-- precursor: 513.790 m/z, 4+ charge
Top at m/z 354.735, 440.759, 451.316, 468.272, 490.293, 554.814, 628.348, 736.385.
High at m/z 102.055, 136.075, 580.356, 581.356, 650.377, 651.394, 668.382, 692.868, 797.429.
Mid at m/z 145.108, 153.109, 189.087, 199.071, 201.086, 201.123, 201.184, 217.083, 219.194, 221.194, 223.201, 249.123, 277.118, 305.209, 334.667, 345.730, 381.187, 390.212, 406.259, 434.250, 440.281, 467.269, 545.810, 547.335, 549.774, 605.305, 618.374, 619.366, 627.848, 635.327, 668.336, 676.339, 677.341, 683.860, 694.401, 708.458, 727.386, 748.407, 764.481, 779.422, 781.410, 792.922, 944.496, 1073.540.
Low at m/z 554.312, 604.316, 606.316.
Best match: [iTRAQ8plex]-YLSEFQ[Deamidated]VGDTRK[iTRAQ8plex]
Confidence in the match: near certain, 98%
Monoisotopic mass: 2051.1149 Da | Share of listed intensity explained: 72% | Backbone bonds with an ion: 9 of 11 | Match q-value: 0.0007 | Protein match: 14-3-3 domain-containing protein (PTTT1_LOCUS22223, A0A8J9X2B9) | Order not fixed by the main ion series: G8-D9, T10-R11
Marked peaks:
- 102.06: immonium E
- 136.08: immonium Y
- 201.12: int LS
- 249.12: int EF-CO
- 277.12: int EF
- 305.21: tag ion
- 345.73: y3-H2O^2
- 354.74: y3^2
- 440.28: a1
- 440.76: y5^2
- 451.32: y1
- 468.27: b1
- 490.29: y6^2
- 545.81: y7-H2O^2
- 554.81: y7^2
- 581.36: b2
- 628.35: y8^2
- 650.38: b3-H2O
- 668.38: b3
- 683.86: y9-H2O^2
- 692.87: y9^2
- 708.46: y3
- 736.39: y10^2
- 779.42: b4-H2O
- 792.92: y11^2
- 797.43: b4
- 944.50: b5
- 1073.54: b6

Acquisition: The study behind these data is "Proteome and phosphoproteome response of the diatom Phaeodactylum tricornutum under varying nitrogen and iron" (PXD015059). The sample material stems from Phaeodactylum tricornutum. Recorded for this sample: material: cells. The proteins underwent trypsin digestion. Spectra were acquired on LTQ Orbitrap Velos.